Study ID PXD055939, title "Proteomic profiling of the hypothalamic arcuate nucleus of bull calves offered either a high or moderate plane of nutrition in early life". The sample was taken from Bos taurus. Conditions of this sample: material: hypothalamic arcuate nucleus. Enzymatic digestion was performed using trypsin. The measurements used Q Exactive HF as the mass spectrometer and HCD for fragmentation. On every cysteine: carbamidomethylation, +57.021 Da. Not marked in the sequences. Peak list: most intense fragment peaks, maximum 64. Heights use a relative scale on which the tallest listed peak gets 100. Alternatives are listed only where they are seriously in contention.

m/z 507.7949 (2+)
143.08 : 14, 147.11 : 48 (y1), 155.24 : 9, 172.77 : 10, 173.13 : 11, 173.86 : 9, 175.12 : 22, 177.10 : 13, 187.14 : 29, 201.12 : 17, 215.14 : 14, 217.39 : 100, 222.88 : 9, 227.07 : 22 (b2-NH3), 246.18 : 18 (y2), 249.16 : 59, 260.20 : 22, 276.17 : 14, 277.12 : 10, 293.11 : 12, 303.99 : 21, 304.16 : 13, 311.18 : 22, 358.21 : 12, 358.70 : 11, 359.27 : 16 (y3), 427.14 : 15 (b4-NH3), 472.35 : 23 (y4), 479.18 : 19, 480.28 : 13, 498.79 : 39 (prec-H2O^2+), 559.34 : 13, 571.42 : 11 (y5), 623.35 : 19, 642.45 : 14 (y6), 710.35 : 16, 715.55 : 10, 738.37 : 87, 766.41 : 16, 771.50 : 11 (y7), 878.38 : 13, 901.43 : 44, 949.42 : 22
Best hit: QDEAVILVK
Est. probability: 0.99
Formula: C45H79N11O15; Calculated monoisotopic mass: 1013.5757 Da; Matched intensity: 23%; Cleavages seen: 7 of 8; Source protein: Reticulon (RTN4, F1N405); Location: 769-777; Protein's organism: Bos taurus; Observed mass: 1013.575 Da